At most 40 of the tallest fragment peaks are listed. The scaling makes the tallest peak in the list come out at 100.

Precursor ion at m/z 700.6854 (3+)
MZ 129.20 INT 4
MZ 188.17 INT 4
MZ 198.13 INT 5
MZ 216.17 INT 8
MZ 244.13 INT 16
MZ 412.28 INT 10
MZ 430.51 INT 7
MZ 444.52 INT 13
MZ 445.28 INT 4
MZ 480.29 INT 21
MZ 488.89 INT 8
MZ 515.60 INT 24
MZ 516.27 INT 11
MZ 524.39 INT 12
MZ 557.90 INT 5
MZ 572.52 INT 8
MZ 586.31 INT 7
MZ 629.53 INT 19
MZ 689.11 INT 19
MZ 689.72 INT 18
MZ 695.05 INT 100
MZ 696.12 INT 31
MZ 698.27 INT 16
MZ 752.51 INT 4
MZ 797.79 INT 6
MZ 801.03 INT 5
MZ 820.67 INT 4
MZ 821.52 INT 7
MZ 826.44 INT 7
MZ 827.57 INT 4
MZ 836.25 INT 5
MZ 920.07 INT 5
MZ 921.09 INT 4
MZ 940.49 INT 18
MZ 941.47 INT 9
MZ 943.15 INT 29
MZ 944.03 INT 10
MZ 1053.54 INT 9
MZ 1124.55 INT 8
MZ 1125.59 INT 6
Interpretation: QSPFHGNHAAINQSQAPAPK - confident, 99%
Modified residues: none
Share of listed intensity explained: 55%
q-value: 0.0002
Species: Mus musculus
Precursor neutral mass: 2099.034 Da
Residues the ladder does not order: Q1-S2, P3-H5, G6-A9, S14-A16, P17-A18, P19-K20
Annotation:
188.17  a2
198.13  b2-H2O
216.17  b2
244.13  y2
412.28  y4
488.89  b9 2+
524.39  b10 2+
695.05  precursor-H2O 3+
698.27  y7
752.51  y15 2+
826.44  y8
827.57  y8 iso1
920.07  b18-H2O 2+
940.49  y9
941.47  y9 iso1
943.15  y18 2+
1053.54  y10
1124.55  y11
1125.59  y11 iso1

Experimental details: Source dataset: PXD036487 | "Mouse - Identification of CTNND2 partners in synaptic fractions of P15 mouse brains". Organism: Mus musculus. Recorded for this sample: strain: Swiss; material: brain synaptic membrane fraction; time: postnatal day 15. The digestion used trypsin. The fragmentation method was HCD, and the measurements were made on Orbitrap Fusion. Low-resolution MS/MS; allow 0.5 m/z on fragment masses.